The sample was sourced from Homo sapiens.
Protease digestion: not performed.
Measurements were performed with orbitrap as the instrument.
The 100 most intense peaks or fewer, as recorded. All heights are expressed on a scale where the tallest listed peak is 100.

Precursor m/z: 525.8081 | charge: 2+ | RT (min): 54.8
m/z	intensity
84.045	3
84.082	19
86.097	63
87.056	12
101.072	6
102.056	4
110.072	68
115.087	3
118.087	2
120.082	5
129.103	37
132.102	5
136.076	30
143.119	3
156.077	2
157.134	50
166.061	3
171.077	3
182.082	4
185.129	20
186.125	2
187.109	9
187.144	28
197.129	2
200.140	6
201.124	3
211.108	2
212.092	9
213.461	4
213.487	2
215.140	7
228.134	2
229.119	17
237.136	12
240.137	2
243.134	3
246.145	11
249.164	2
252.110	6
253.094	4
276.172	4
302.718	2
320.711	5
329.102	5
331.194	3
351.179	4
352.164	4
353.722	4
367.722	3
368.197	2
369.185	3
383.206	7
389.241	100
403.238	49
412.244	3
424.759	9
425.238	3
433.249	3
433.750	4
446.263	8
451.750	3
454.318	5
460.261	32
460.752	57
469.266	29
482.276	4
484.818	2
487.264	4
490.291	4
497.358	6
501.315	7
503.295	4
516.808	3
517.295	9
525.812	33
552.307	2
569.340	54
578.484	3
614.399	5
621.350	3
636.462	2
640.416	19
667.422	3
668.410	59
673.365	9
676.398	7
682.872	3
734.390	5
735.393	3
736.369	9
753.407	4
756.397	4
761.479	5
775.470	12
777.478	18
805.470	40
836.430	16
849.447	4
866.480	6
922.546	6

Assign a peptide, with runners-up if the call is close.
ALLRDVHNL (prob. 99%)

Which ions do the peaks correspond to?
132.102 [y1] | 246.145 [y2] | 383.206 [y3] | 482.276 [y4] | 753.407 [y6] | 866.480 [y7] | 433.750 [y7++] | 490.291 [y8++] | 185.129 [b2] | 454.318 [b4] | 569.340 [b5] | 668.410 [b6] | 805.470 [b7] | 403.238 [b7++] | 460.261 [b8++] | 228.134 [y2-H2O] | 229.119 [y2-NH3] | 736.369 [y6-NH3] | 368.197 [y6-H2O++] | 849.447 [y7-NH3] | 425.238 [y7-NH3++] | 552.307 [b5-NH3] | 276.172 [b5-H2O++] | 451.750 [b8-NH3++] | 157.134 [a2] | 640.416 [a6] | 777.478 [a7] | 516.808 [parent-H2O++] | 517.295 [parent-NH3++] | 525.812 [parent++] | 237.136 [internal-VH] | 252.110 [internal-HN] | 351.179 [internal-VHN] | 352.164 [internal-DVH] | 86.097 [immonium L/I] | 87.056 [immonium N] | 110.072 [immonium H]

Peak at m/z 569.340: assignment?
Ion: b5. m/z: 569.340. Corresponds to the first 5 residues (ALLRD), charge 1+.

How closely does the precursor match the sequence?
Computed m/z 525.8064, giving +3.3 ppm error.

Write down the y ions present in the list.
y1, y2, y3, y4, y6, y7 and y8.

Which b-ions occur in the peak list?
b2, b4, b5, b6, b7 and b8.